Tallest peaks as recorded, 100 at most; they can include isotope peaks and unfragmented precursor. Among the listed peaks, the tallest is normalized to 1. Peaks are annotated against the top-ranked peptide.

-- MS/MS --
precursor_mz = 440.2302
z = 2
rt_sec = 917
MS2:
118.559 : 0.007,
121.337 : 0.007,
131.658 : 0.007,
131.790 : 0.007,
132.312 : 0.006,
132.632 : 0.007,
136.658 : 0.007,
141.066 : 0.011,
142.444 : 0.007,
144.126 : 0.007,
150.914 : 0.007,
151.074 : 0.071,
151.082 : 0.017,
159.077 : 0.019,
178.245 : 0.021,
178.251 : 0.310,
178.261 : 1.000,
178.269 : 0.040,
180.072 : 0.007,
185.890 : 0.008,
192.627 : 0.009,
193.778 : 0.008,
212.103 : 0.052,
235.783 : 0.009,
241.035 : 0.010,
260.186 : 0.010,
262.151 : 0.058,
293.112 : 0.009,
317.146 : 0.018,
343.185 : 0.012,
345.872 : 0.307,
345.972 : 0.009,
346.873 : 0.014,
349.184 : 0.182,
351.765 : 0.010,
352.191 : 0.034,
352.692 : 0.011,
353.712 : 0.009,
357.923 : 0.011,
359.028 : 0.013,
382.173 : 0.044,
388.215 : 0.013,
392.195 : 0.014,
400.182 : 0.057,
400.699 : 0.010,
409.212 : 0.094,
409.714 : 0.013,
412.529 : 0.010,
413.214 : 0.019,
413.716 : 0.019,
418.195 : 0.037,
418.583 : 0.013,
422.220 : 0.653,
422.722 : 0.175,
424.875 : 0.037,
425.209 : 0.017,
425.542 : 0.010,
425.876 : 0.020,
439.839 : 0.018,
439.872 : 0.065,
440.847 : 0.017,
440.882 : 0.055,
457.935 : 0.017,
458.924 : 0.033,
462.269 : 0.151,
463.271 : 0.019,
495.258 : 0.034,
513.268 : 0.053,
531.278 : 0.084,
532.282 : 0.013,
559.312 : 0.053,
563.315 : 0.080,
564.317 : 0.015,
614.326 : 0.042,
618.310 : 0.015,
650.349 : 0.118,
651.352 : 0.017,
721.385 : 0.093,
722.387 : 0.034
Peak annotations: 349.184 y_3, 462.269 y_4, 650.349 y_6, 721.385 y_7, 531.278 b_6, 563.315 y_5, 262.151 y_2, 400.182 b_5-H2O, 513.268 b_6-H2O, 212.103 b_3-H2O, 418.195 b_5, 352.191 y_7-H2O^2, 722.387 y_7 M+1, 463.271 y_4 M+1, 159.077 b_2, 317.146 b_4, 651.352 y_6 M+1, 564.317 y_5 M+1, 618.310 b_7, 532.282 b_6 M+1, 141.066 b_2-H2O, 352.692 y_7-H2O^2 M+1
Candidate peptides: {"GTASTLSSR": "almost certain"}
Modifications: none | Share of listed intensity explained: 25% | Cleavages seen: 6 of 8 | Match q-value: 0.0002 | From protein: Tyrosine-protein kinase receptor Tie-1 (TIE1, P35590) | Order not shown by the fragments: G1-T2, S8-R9

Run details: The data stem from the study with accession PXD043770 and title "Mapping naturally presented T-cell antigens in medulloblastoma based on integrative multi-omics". The biological source of the sample is Homo sapiens. The sample: material: brain tumor tissue; clinical group: medulloblastoma; extract: HLA class I immunoprecipitation (W6/32). Protease digestion: not performed. Instrument: Orbitrap Fusion Lumos, CID.